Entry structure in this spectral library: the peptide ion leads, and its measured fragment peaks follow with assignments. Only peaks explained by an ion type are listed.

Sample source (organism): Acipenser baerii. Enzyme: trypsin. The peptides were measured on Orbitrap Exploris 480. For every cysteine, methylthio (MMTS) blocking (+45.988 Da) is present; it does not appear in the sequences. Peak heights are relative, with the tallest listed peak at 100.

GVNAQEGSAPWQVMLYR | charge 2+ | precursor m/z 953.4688
129.100 8 a2+
136.076 3 imm(Y)
159.092 2 imm(W)
175.117 6 y1+
271.138 4 b3+
342.177 2 b4+
582.313 3 y4+
681.382 2 y5+
1092.567 19 y8+
1163.602 6 y9+
1250.631 4 y10+
1307.658 15 y11+
1436.700 11 y12+
1564.758 4 y13+
1905.940 100 precursor+
How sure: confident

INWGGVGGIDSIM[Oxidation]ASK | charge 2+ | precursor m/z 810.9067
129.101 12 y1-H2O+
147.113 6 y1+
159.092 23 imm(W)
200.139 4 a2+
211.107 6 b2-NH3+
228.134 35 b2+
234.145 11 y2+
273.135 5 internal-NW-CO
301.129 12 internal-NW
305.182 12 y3+
358.152 3 internal-NWG
400.198 5 internal-WGGV
452.218 11 y4+
454.207 3 b4-NH3+
471.238 5 b4+
511.225 6 b5-NH3+
528.255 4 b5+
565.294 3 y5+
599.330 9 a6+
610.296 10 b6-NH3+
627.321 9 b6+
652.336 11 y6+
684.340 4 b7+
767.362 20 y7+
873.470 5 y9-CH4SO+
880.437 8 y8+
930.487 23 y10-CH4SO+
937.468 25 y9+
976.479 3 y10-H2O+
994.487 100 y10+
1029.560 3 y11-CH4SO+
1086.576 7 y12-CH4SO+
1093.559 16 y11+
1143.601 14 y13-CH4SO+
1150.576 31 y12+
1207.595 62 y13+
1329.688 4 y14-CH4SO+
1375.665 52 y14-H2O+
1393.675 48 y14+
1489.709 9 y15-H2O+
1507.722 12 y15+
How sure: confident

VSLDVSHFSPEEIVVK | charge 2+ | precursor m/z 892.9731
110.071 30 imm(H)
120.081 24 imm(F)
129.101 53 y1-H2O+
130.084 27 y1-NH3+
147.113 55 y1+
187.108 26 b2+
199.143 10 internal-VV
201.123 7 internal-SL
246.181 52 y2+
282.181 8 b3-H2O+
316.151 15 internal-SLD
345.253 26 y3+
356.145 16 internal-PEE
372.170 6 internal-SHF
387.223 5 a4+
397.207 5 b4-H2O+
415.219 41 b4+
514.293 8 b5+
568.299 6 internal-PEEIV
583.307 5 b6-H2O+
592.824 8 y10++
738.382 20 b7+
813.475 32 y7+
885.448 41 b8+
900.506 54 y8+
972.481 54 b9+
1047.574 58 y9+
1184.634 41 y10+
1271.662 65 y11+
1309.620 17 b12-H2O+
1327.619 100 b12+
How sure: confident

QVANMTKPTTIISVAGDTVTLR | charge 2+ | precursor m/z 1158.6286
175.119 7 y1+
389.250 2 y3+
396.188 7 b4-NH3+
589.359 13 y5+
832.455 10 y8+
931.525 3 y9+
1018.552 13 y10+
1131.640 13 y11+
1244.729 5 y12+
1345.773 6 y13+
1446.825 4 y14+
1525.866 4 y15-H2O+
1543.870 100 y15+
1671.958 5 y16+
1773.010 3 y17+
How sure: confident